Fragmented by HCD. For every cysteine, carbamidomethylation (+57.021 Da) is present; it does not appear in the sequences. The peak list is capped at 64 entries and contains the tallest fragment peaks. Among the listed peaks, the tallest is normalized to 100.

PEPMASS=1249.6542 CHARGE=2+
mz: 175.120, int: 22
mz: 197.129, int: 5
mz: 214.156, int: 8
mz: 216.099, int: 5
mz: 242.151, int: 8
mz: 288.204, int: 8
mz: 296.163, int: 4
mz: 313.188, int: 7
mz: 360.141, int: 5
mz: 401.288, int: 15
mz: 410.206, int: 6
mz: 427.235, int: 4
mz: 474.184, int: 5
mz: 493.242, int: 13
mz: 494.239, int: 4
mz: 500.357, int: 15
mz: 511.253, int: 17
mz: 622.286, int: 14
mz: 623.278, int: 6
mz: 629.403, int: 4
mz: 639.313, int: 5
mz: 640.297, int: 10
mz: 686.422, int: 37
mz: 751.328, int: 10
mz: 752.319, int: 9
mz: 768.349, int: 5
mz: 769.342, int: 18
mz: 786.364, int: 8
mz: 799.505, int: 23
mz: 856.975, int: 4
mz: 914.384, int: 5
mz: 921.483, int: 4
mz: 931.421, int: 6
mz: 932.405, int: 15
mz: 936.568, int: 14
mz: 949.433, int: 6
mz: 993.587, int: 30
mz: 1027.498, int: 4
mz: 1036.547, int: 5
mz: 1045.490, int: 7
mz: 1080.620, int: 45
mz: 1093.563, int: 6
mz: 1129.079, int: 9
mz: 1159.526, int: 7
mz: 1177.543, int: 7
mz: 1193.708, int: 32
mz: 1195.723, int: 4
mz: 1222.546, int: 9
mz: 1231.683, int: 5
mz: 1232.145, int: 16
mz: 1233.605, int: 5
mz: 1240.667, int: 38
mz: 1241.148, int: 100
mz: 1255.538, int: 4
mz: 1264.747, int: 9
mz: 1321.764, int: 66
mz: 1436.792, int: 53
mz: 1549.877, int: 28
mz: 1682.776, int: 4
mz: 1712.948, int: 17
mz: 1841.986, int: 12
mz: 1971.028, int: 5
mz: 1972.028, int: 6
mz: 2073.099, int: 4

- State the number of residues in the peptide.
  The peptide is 23 residues long.

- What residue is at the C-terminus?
  Arginine (R).

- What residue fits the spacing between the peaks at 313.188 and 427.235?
  Subtraction gives 114.047, which matches the residue mass of asparagine (N) (114.043).

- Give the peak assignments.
  y1 (175.120); a2 (214.156); int. NT (216.099); b2 (242.151); y2 (288.204); b3-NH3 (296.163); b3 (313.188); int. TEE (360.141); y3 (401.288); b4-NH3 (410.206); b4 (427.235); int. NTEE (474.184); y4 (500.357); b5-NH3 (511.253); y5 (629.403); b6-H2O (639.313); b6-NH3 (640.297); y6 (686.422); b7-H2O (768.349); b7-NH3 (769.342); b7 (786.364); y7 (799.505); y16++ (856.975); b8-H2O (931.421); b8-NH3 (932.405); y8 (936.568); b8 (949.433); y9 (993.587); y19++ (1036.547); b9-NH3 (1045.490); y10 (1080.620); y20++ (1093.563); y21++ (1129.079); b10-H2O (1159.526); b10 (1177.543); y11 (1193.708); p-NH3++ (1241.148); y12 (1264.747); y13 (1321.764); y14 (1436.792); y15 (1549.877); b16-NH3 (1682.776); y16 (1712.948); y17 (1841.986); y18 (1971.028); y18 M+1 (1972.028)

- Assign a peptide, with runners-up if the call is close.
  QLANTEEYIDGALSGHLGEVLIR, probability 99%

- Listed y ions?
  y1, y2, y3, y4, y5, y6, y7, y8, y9, y10, y11, y12, y13, y14, y15, y16, y17, y18, y19, y20 and y21.

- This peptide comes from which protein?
  Small nuclear ribonucleoprotein F (SNRPF, P62306), residues 43 to 65.